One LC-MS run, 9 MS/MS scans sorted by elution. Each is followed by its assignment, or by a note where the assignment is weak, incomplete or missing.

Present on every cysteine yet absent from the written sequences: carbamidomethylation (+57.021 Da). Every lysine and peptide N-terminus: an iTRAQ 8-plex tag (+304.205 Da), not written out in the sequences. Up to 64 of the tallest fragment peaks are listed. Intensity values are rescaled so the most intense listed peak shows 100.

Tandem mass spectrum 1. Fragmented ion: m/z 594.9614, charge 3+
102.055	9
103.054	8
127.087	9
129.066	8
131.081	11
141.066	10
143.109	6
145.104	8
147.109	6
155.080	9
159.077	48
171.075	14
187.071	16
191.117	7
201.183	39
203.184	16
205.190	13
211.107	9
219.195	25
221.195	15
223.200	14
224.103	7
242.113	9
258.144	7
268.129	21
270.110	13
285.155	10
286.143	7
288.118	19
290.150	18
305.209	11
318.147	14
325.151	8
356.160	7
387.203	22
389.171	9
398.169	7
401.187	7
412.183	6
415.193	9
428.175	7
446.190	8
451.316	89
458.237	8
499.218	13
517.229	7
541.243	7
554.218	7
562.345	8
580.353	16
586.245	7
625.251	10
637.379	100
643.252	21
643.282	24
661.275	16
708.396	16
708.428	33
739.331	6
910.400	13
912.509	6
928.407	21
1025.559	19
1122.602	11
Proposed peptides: not identified

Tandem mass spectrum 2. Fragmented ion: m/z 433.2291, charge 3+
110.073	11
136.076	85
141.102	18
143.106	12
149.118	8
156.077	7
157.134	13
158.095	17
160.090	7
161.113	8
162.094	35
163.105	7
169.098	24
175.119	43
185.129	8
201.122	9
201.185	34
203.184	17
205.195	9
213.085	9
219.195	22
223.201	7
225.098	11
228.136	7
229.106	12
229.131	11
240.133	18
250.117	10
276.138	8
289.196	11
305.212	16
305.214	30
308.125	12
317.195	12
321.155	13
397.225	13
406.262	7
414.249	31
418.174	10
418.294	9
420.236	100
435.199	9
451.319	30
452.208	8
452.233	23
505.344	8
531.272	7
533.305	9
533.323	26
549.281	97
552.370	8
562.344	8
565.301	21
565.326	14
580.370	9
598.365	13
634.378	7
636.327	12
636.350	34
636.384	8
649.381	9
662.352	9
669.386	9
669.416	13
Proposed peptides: {"EDIALNYR": "75%"}
Fragment ions:
136.076  immonium Y
158.095  y1-NH3
175.119  y1
305.212  cleaved tag
321.155  y2-NH3
406.262  a1
435.199  y3-NH3
452.233  y3
531.272  b2-H2O
549.281  b2
565.301  y4
634.378  a3
636.350  y5

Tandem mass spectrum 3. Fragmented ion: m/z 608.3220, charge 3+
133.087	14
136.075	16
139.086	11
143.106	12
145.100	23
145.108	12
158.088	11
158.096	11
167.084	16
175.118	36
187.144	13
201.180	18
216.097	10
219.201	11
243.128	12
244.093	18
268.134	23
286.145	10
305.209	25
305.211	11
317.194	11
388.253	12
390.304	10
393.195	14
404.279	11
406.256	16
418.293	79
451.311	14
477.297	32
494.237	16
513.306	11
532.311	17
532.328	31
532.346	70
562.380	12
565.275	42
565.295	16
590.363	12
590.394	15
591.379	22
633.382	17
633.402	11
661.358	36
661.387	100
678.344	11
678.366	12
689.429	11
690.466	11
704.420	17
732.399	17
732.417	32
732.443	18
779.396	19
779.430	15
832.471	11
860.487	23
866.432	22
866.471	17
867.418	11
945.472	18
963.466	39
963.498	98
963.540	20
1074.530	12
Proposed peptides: no confident match

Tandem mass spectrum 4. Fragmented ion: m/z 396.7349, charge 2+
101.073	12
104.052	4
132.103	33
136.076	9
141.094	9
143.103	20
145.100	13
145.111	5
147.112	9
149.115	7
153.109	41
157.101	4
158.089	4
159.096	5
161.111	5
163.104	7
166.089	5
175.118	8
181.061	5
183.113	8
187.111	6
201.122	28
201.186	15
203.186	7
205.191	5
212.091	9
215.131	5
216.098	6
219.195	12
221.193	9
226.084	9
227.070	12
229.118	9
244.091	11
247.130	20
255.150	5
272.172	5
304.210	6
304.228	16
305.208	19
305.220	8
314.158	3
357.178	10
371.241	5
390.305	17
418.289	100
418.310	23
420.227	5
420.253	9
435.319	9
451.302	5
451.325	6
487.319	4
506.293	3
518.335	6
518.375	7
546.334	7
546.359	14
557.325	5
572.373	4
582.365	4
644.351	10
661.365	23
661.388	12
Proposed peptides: no reliable match

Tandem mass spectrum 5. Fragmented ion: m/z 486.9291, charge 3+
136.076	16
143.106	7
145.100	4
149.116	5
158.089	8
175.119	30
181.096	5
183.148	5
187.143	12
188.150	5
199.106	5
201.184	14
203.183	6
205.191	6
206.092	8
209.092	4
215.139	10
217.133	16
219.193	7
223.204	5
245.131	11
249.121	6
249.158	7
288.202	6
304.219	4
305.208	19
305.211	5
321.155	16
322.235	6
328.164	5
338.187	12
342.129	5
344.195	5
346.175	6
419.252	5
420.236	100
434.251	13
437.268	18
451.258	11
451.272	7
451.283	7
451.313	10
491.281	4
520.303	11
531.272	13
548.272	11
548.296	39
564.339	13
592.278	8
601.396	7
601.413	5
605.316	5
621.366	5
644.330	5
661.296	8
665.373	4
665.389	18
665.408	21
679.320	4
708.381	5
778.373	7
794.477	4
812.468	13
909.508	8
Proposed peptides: no reliable match

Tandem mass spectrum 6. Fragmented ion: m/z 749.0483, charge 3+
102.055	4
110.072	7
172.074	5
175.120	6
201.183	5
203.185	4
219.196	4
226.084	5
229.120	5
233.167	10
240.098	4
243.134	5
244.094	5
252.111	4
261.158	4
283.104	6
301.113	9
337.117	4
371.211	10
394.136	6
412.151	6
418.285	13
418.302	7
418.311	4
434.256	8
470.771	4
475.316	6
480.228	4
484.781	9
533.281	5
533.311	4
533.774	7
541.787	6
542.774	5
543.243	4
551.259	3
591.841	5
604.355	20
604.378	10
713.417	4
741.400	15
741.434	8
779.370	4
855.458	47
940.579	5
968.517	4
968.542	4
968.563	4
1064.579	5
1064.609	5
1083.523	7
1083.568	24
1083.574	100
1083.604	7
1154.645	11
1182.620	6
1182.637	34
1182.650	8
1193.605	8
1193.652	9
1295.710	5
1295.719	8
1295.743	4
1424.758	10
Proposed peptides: unidentified

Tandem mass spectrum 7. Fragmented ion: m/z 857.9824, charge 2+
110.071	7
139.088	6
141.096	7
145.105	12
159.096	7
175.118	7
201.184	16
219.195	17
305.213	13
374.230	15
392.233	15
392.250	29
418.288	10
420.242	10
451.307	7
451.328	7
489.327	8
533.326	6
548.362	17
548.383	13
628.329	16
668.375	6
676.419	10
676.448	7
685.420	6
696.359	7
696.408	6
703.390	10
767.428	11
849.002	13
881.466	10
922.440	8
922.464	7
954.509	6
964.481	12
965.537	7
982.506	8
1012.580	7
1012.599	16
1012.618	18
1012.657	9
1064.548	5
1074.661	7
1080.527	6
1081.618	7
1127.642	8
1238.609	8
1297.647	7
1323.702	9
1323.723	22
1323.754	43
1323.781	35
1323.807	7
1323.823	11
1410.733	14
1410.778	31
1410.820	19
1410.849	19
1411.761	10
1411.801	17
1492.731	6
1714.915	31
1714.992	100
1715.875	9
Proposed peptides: {"SPVDIITGGISPVR": "50%"}
Fragment ions:
175.118  y1
305.213  cleaved tag
392.250  b1
668.375  y7-NH3
703.390  b4
849.002  precursor-H2O++
1012.599  b7-H2O
1012.618  y10
1127.642  y11
1323.754  y13
1714.992  precursor

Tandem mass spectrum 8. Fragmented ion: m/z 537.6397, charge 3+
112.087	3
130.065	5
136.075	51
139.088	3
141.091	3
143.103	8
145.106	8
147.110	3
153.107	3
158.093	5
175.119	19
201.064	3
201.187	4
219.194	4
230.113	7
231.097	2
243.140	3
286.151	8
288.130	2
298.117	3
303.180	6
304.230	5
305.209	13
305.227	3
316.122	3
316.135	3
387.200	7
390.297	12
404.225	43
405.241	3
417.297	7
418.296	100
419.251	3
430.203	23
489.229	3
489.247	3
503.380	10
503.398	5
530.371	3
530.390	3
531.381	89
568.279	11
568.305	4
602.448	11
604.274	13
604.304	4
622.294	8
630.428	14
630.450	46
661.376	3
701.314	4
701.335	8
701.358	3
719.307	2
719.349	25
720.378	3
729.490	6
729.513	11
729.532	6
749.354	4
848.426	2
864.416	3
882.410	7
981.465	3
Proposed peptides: no peptide assigned

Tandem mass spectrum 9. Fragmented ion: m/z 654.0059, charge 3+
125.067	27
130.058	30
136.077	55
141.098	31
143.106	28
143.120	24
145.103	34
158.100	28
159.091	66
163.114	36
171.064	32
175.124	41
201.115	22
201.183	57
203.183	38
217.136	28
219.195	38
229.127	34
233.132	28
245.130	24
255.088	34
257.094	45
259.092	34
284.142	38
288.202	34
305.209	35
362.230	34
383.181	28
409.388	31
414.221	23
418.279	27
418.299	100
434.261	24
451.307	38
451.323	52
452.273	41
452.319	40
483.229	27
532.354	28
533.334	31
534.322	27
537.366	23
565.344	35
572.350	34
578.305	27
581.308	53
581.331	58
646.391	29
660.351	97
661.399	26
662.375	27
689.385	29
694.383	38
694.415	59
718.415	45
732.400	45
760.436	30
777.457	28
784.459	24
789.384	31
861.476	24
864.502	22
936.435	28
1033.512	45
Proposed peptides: no reliable match

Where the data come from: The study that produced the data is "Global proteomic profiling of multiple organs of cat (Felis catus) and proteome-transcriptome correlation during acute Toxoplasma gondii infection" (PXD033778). In terms of species, the sample is from Felis catus. Sample details: time: 7 days post-infection. For digestion, trypsin was used. Acquired on TripleTOF 5600.